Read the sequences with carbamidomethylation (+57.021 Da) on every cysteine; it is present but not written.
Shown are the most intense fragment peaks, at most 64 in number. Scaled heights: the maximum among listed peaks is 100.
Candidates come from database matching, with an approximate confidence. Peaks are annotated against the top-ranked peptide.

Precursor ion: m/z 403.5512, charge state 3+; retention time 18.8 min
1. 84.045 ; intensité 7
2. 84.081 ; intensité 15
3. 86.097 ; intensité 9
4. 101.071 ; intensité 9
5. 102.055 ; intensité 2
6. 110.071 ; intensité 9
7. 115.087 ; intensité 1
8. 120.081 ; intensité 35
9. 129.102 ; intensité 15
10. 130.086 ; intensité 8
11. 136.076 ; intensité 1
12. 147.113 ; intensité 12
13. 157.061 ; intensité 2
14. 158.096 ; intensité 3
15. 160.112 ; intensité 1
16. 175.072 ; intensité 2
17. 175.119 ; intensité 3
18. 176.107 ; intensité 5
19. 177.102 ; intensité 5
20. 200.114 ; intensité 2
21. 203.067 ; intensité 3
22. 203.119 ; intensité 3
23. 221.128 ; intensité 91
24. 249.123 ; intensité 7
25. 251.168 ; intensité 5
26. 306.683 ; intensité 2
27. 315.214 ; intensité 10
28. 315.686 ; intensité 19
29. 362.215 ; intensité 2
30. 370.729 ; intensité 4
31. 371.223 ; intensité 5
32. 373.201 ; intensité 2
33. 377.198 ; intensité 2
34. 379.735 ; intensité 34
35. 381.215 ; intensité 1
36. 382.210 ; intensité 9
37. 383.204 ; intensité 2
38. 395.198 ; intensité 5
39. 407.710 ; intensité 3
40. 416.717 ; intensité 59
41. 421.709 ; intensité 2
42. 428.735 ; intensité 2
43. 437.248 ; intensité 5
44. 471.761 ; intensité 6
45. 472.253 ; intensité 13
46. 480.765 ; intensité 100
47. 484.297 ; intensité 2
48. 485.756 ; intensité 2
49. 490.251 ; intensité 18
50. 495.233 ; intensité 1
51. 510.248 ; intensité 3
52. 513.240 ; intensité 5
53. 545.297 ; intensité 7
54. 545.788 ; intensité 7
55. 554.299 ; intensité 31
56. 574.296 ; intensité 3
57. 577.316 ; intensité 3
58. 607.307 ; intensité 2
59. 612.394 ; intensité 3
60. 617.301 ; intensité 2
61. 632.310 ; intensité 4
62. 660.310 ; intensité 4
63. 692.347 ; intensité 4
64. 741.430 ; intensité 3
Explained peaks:
147.113 → y1
315.214 → y5 2+
379.735 → y6 2+
437.248 → y7 2+
480.765 → y8 2+
554.299 → y9 2+
249.123 → b2
129.102 → y1-H2O
130.086 → y1-NH3
612.394 → y5-NH3
741.430 → y6-NH3
370.729 → y6-H2O 2+
371.223 → y6-NH3 2+
428.735 → y7-NH3 2+
471.761 → y8-H2O 2+
472.253 → y8-NH3 2+
545.297 → y9-H2O 2+
545.788 → y9-NH3 2+
221.128 → a2
175.072 → int SD-CO
203.067 → int SD
84.045 → imm(E-H2O)
84.081 → imm(K-NH3)
86.097 → imm(L/I)
102.055 → imm(E)
120.081 → imm(F)
Top hit: TFSDEGRLRK (almost certain)
Modified residues: none | Calculated mass: 1207.6309 Da | Precursor mass error: +0.7 ppm | Backbone bonds with an ion: 6 of 9 | From protein: Zinc finger and BTB domain-containing protein 14 (ZBTB14, O43829) | Location: 285-294

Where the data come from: The sample originates from Homo sapiens. Sample details: strain: U2OS; treatment: hydroxyurea; time: 24 h; extract: His10-SUMO-2 conjugate purification (denaturing). Cleavage enzyme: trypsin. MS/MS fragmentation: HCD.